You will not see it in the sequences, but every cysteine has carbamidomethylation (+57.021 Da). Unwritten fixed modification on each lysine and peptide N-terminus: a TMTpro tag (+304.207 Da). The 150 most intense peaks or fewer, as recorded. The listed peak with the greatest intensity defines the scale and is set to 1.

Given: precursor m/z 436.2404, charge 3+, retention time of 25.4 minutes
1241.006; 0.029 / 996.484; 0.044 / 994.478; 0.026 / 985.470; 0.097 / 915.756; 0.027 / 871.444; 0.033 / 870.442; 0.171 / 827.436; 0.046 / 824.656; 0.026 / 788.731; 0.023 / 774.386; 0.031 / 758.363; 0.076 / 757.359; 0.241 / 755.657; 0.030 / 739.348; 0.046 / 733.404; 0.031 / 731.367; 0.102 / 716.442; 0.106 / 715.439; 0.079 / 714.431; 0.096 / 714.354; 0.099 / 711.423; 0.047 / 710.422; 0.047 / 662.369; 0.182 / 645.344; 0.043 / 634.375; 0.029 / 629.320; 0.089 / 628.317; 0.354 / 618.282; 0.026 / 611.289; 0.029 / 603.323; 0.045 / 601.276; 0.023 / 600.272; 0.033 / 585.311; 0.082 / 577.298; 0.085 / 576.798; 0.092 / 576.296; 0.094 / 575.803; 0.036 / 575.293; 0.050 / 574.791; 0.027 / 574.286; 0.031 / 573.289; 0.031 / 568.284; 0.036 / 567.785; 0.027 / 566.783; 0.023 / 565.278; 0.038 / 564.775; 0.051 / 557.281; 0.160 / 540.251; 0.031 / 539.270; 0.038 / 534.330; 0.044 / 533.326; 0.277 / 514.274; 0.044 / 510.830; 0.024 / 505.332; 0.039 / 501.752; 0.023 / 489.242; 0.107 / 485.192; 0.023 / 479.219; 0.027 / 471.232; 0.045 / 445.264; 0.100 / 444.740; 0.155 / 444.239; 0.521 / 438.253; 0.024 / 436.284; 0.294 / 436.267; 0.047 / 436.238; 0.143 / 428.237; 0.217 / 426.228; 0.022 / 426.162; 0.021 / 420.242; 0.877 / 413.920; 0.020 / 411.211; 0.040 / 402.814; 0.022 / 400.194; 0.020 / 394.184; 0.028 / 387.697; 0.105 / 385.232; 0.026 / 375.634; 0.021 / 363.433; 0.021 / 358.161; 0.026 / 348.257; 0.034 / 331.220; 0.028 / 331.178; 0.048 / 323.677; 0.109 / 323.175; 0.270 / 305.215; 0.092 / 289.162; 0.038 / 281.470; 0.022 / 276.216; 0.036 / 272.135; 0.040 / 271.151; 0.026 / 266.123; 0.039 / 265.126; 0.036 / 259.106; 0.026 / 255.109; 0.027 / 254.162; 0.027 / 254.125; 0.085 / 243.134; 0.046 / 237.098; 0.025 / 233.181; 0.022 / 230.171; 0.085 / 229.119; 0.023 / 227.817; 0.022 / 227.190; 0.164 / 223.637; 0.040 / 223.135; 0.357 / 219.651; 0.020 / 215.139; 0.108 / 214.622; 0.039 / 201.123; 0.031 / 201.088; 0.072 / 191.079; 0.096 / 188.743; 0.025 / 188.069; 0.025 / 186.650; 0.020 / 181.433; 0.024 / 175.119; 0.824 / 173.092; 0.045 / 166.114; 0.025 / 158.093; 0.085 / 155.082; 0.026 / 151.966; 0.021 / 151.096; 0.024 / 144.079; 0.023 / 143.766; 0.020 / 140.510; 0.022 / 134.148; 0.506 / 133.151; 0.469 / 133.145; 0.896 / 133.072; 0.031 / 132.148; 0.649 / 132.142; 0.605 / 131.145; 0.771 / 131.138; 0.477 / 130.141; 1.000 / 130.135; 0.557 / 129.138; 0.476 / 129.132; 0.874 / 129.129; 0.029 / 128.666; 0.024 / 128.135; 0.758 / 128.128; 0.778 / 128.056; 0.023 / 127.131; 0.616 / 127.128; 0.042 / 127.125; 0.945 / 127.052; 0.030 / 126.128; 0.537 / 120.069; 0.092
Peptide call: DLEAENRR (0.99)
Modifications: only the fixed ones
Formula: C47[13C]7H92N16[15N]2O19
Monoisotopic mass: 1305.6962 Da
Explained intensity: 81%
Backbone bonds with an ion: 7 of 7
Observed mass: 1305.699 Da
What each peak is: 175.119 (y1+ +R), 331.220 (y2+ +R), 166.114 (y2++), 445.264 (y3+ +N), 223.135 (y3++), 645.344 (y5+ +AE), 323.175 (y5++), 774.386 (y6+ +E), 387.697 (y6++), 444.239 (y7++ +L), 420.242 (b1+ +D), 533.326 (b2+ +L), 662.369 (b3+ +E), 733.404 (b4+ +A), 158.093 (y1-NH3+), 428.237 (y3-NH3+), 214.622 (y3-NH3++), 557.281 (y4-NH3+), 628.317 (y5-NH3+), 757.359 (y6-NH3+), 870.442 (y7-NH3+), 505.332 (a2+), 634.375 (a3+), 436.238 (prec+++), 173.092 (EA-CO internal), 201.088 (EA internal), 215.139 (LE-CO internal), 243.134 (LE internal), 271.151 (NR internal), 400.194 (ENR internal), 471.232 (AENR internal), 305.215 (whole tag), 126.128 (tag reporter), 127.125 (tag reporter), 127.128 (tag reporter), 127.131 (tag reporter), 128.128 (tag reporter), 128.135 (tag reporter), 129.129 (tag reporter), 129.132 (tag reporter), 129.138 (tag reporter), 130.135 (tag reporter), 130.141 (tag reporter), 131.138 (tag reporter), 131.145 (tag reporter), 132.142 (tag reporter), 132.148 (tag reporter), 133.145 (tag reporter), 133.151 (tag reporter), 134.148 (tag reporter), 223.637 (y3++ 13C), 323.677 (y5++ 13C), 444.740 (y7++ 13C), 534.330 (b2+ 13C), 629.320 (y5-NH3+ 13C), 758.363 (y6-NH3+ 13C), 871.444 (y7-NH3+ 13C)

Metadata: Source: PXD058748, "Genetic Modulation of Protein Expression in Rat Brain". The sample was sourced from Rattus norvegicus. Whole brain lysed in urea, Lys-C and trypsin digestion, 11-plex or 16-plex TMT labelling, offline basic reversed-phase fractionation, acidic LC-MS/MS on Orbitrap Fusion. Sample conditions: material: whole brain. Digest: trypsin. Instrument and fragmentation method: Orbitrap Fusion, HCD.